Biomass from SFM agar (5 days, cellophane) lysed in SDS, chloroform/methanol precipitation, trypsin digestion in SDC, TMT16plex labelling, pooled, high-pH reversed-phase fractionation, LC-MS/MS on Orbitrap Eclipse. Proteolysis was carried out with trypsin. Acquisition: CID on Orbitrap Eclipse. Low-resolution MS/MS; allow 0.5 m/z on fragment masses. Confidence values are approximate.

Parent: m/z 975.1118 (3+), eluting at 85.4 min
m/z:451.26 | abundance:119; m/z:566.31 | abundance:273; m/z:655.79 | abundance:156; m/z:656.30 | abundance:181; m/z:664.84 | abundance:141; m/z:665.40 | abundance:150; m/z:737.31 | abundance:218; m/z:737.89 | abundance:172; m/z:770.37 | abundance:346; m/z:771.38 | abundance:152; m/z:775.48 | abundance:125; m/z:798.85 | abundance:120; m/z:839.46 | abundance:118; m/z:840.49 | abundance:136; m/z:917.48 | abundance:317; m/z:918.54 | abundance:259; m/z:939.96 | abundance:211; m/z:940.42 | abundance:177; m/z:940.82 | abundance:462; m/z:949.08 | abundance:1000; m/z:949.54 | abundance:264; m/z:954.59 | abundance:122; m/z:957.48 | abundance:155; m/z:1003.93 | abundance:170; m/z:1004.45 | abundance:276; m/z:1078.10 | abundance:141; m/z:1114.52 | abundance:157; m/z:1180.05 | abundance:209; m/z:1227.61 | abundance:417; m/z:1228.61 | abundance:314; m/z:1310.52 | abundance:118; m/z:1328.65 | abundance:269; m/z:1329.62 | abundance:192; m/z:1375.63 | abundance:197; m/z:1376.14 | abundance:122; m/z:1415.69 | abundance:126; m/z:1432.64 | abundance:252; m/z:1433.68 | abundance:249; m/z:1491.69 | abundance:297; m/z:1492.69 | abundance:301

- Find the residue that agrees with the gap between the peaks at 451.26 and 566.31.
  Difference 115.05, in line with aspartate (D) (residue mass 115.03).

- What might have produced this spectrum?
  (tmtpro)-EQYNC(cam)DITYGTNNEFGFDYLR [0.99]

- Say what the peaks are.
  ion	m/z
b7	1227.61
y6	770.37
y7	917.48
b7 iso1	1228.61
b9 iso1	1492.69
b9	1491.69
y4	566.31
b8	1328.65
y12	1432.64
y12 iso1	1433.68
y11	1375.63
b8 iso1	1329.62
b14++	1003.93
b6	1114.52
y6 iso1	771.38
b8++	664.84
y13++	798.85
y3	451.26
b4	839.46

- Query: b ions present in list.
  b4, b6, b7, b8, b9 and b14.

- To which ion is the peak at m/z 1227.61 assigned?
  At m/z 1227.61: b7, corresponding to the first 7 residues (EQYNCDI), charge 1+.